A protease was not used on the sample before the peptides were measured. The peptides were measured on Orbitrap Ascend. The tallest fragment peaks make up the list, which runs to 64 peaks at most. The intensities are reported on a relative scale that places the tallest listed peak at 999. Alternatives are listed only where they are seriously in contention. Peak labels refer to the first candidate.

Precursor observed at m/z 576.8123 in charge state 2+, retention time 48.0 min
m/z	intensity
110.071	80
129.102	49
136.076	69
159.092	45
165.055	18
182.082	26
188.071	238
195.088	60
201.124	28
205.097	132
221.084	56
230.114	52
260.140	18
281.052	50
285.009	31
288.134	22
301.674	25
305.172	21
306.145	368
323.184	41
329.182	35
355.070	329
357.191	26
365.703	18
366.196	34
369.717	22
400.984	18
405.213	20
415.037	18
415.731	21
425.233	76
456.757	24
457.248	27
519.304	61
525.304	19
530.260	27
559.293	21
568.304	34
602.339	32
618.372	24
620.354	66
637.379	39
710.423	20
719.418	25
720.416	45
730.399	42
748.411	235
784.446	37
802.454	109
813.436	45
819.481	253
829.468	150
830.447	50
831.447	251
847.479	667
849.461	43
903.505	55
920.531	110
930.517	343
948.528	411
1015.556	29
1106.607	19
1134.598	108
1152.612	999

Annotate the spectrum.
205.097 → y1 +W
306.145 → y2 +T
405.213 → y3 +V
830.447 → y7
1015.556 → y9 +GK
195.088 → b2 +HG
323.184 → b3 +K
519.304 → b5 +PV
620.354 → b6 +T
748.411 → b7 +Q
847.479 → b8 +V
948.528 → b9 +T
288.134 → y2-H2O
305.172 → b3-H2O
602.339 → b6-H2O
301.674 → b6-H2O++
730.399 → b7-H2O
365.703 → b7-H2O++
366.196 → b7-NH3++
829.468 → b8-H2O
415.731 → b8-NH3++
930.517 → b9-H2O
720.416 → a7
819.481 → a8
920.531 → a9
568.304 → p-NH3++
1152.612 → p
201.124 → int VT
230.114 → int TQ
329.182 → int VTQ
525.304 → int PVTQV
110.071 → imm H
159.092 → imm W

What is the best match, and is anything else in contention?
HGKPVTQVTW
Est. probability: 0.99

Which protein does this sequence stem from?
Ribosome biogenesis protein BOP1 (BOP1, Q14137), residues 533 to 542.